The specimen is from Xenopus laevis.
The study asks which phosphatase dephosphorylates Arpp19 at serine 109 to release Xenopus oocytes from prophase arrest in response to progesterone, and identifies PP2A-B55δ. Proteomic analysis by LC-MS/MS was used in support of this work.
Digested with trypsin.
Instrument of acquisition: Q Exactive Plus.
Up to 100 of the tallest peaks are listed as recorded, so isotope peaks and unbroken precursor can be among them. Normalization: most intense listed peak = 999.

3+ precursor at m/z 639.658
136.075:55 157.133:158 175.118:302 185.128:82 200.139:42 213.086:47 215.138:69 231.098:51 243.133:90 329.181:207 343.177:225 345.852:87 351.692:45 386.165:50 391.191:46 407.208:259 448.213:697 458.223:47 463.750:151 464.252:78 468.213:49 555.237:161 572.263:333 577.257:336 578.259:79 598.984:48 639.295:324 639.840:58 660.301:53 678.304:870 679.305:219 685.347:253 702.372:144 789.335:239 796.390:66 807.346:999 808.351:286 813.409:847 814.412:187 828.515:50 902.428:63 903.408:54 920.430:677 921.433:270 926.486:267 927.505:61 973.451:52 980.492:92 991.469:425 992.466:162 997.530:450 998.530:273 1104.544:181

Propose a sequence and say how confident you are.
{"KAEENLQLALETEGSER": "firm"}

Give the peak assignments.
y1+ 175.12
y3+ 391.19
y4+ 448.21
y5+ 577.26
y6+ 678.30
y7+ 807.35
y8+ 920.43
y9+ 991.47
y10+ 1104.54
b2+ 200.14
b3+ 329.18
b4+ 458.22
b5+ 572.26
b6+ 685.35
b6++ 343.18
b7+ 813.41
b7++ 407.21
b8+ 926.49
b8++ 463.75
b9+ 997.53
y7-H2O+ 789.34
y8-H2O+ 902.43
y8-NH3+ 903.41
y9-H2O+ 973.45
b5-NH3+ 555.24
b7-NH3+ 796.39
b9-NH3+ 980.49
int LA-CO 157.13
int LA 185.13
int ET-H2O 213.09
int LE-CO 215.14
int ET 231.10
int LE 243.13
b8++ isotope 464.25
y5+ isotope 578.26
y6+ isotope 679.31
y7+ isotope 808.35
b7+ isotope 814.41
y8+ isotope 921.43
y9+ isotope 992.47
b9+ isotope 998.53

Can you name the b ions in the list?
b2, b3, b4, b5, b6, b7, b8 and b9.

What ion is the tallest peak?
The peak at m/z 807.346 is y7+: the last 7 residues (ETEGSER), charge 1+.

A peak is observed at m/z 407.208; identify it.
m/z 407.208, ion b7++, the first 7 residues (KAEENLQ), charge 2+.

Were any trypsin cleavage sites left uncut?
1 left uncut: after K1.